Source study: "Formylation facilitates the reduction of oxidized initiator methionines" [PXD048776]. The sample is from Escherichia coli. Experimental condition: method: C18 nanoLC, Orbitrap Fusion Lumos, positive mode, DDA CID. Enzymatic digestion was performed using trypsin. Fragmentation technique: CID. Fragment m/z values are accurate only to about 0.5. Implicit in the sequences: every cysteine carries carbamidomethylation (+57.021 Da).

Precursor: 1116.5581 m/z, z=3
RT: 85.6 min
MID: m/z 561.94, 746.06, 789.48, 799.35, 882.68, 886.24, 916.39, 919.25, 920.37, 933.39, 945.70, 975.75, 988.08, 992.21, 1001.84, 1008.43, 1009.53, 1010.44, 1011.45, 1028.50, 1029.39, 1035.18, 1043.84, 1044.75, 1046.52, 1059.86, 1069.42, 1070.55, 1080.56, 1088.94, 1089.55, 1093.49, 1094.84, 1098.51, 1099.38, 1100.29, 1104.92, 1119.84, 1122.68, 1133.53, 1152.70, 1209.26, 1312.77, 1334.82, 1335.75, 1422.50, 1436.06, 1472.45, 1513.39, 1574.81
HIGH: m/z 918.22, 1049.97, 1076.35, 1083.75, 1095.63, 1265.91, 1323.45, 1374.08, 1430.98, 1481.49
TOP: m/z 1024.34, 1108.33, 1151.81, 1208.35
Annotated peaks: [(799.35, "y7"), (1009.53, "y9 +PL"), (1122.68, "y10 +I"), (561.94, "y10^2"), (1334.82, "y12 +PD"), (746.06, "y13^2 +R"), (789.48, "y14^2 +S"), (918.22, "y16^2 +AW"), (975.75, "y17^2 +D"), (1024.34, "y18^2 +P"), (1059.86, "y19^2 +A"), (1108.33, "y20^2 +P"), (1151.81, "y21^2 +S"), (1208.35, "y22^2 +L"), (1265.91, "y23^2 +D"), (1323.45, "y24^2 +D"), (1374.08, "y25^2 +T"), (1430.98, "y26^2 +N"), (1481.49, "y27^2 +T"), (988.08, "y27^3"), (1049.97, "y29^3 +GE"), (1083.75, "y30^3 +T"), (933.39, "b9"), (1046.52, "b10 +L"), (1133.53, "b11 +S"), (886.24, "b17^2"), (1436.06, "b27^2"), (1472.45, "y27-H2O^2"), (1028.50, "b10-H2O"), (882.68, "y15^2 or y24^3"), (1010.44, "y9+i"), (1335.75, "y12+i")]
Putative IDs:
- VTGETNTDDLSPAPDAWSRPDIPLHALAM[Oxidation]LK, very strong
PTMs: oxidation on M29; Calculated monoisotopic mass: 3346.6504 Da; Backbone bonds with an ion: 21 of 30; Measured neutral mass: 3346.652 Da